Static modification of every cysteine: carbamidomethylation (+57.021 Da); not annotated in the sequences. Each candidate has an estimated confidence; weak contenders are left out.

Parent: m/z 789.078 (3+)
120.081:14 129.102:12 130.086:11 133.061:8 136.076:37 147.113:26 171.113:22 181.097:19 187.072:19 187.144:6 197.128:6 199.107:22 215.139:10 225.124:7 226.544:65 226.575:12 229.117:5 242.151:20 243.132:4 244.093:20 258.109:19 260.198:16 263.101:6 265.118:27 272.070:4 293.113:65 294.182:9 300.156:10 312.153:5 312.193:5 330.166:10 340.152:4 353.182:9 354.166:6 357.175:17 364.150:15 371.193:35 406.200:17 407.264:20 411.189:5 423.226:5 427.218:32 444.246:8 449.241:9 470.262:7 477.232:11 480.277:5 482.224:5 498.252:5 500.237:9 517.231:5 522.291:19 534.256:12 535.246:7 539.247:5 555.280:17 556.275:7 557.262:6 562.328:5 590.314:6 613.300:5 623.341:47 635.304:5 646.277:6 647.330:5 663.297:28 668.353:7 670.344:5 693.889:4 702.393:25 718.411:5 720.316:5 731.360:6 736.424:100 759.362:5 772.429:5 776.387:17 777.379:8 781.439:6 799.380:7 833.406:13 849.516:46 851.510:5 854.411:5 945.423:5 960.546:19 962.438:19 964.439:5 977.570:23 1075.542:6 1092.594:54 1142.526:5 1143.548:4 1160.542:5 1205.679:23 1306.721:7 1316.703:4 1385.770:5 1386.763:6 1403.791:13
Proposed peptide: YELQEIGEPTLDQILTDFLK [near certain]
Calculated monoisotopic mass: 2364.2101 Da
Explained intensity: 82%
Backbone bonds with an ion: 18 of 19
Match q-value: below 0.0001
Protein: GTPase (Ferpe_0985, H9UC52)
Protein positions: 422-441
Order not fixed by the main ion series: Y1-E2
Assignments: 120.081 Imm-F; 129.102 y_1-H2O; 130.086 y_1-NH3; 136.076 Imm-Y; 147.113 y_1; 171.113 int(IG); 181.097 int(PT-H2O); 187.072 int(GE); 187.144 int(TL-CO); 197.128 int(TL-H2O); 199.107 int(PT); 215.139 int(TL); 225.124 int(EL-H2O); 229.117 int(LD); 242.151 int(LQ); 243.132 int(EL); 244.093 int(DQ); 258.109 int(QE); 260.198 y_2; 263.101 int(DF); 265.118 a_2; 293.113 b_2; 294.182 int(PTL-H2O); 300.156 int(EIG); 312.153 int(TLD-H2O); 312.193 int(PTL); 330.166 int(TLD); 353.182 int(ELQ-H2O); 357.175 int(LDQ); 364.150 int(TDF); 371.193 int(ELQ); 406.200 b_3; 407.264 y_3; 427.218 int(PTLD); 470.262 int(LDQI); 477.232 int(LTDF); 480.277 y_8-H2O^2+; 500.237 int(ELQE); 517.231 b_4-NH3; 522.291 y_4; 534.256 b_4; 555.280 int(PTLDQ); 623.341 y_5; 635.304 a_5; 646.277 b_5-NH3; 663.297 b_5; 693.889 y_12-NH3^2+; 702.393 y_12^2+; 718.411 y_6-H2O; 736.424 y_6; 759.362 b_6-NH3; 776.387 b_6; 833.406 b_7; 849.516 y_7; 945.423 b_8-NH3; 960.546 y_8-NH3; 962.438 b_8; 977.570 y_8; 1092.594 y_9; 1142.526 b_10-H2O; 1160.542 b_10; 1205.679 y_10; 1306.721 y_11; 1385.770 y_12-H2O; 1386.763 y_12-NH3; 1403.791 y_12

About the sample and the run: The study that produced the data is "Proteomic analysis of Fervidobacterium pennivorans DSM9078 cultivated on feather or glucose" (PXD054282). The sample analysed here came from Fervidobacterium pennivorans DSM 9078. The sample: strain: DSM 9078; genome: CP003260. Enzymatic digestion was performed using trypsin. MS/MS acquired on Orbitrap Exploris 480.